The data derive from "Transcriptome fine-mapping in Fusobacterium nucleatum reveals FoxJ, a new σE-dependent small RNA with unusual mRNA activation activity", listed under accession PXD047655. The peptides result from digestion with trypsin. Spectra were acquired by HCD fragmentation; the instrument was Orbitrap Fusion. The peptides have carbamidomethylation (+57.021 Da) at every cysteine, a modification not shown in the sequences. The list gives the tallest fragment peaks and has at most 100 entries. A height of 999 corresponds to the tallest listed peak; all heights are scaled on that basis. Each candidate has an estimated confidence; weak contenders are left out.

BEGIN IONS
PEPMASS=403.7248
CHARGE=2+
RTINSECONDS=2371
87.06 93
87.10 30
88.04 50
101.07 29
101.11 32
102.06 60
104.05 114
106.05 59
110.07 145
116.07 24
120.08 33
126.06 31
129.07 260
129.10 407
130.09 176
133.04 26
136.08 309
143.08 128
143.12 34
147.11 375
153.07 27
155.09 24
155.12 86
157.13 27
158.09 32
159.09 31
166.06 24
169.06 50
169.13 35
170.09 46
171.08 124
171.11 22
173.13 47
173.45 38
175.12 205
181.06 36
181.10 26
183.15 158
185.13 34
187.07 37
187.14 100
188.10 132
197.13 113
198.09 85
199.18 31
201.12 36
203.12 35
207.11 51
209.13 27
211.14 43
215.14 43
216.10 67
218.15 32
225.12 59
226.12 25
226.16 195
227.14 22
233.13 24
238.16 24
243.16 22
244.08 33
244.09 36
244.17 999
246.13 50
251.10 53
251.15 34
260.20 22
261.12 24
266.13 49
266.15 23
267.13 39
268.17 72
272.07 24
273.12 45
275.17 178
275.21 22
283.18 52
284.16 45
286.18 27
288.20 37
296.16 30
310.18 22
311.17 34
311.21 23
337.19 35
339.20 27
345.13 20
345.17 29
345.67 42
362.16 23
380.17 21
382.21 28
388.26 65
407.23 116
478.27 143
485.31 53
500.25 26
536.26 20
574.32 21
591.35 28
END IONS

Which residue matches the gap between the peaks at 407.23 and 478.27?
The gap equals 71.04 and corresponds to alanine (A), which has a residue mass of 71.04.

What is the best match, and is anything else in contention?
NTIAYPK
Reliability: 98%
Not ruled out: none

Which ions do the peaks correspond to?
87.06 a1, 101.11 immonium K, 129.10 y1-H2O, 130.09 y1-NH3, 136.08 immonium Y, 147.11 y1, 188.10 a2, 198.09 b2-H2O, 216.10 b2, 226.16 y2-H2O, 227.14 y2-NH3, 244.17 y2, 268.17 int(TIA-H2O), 286.18 int(TIA), 311.17 b3-H2O, 382.21 b4-H2O, 407.23 y3, 478.27 y4, 574.32 y5-NH3, 591.35 y5

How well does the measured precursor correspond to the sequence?
Computed m/z 403.7240, giving +2.0 ppm error.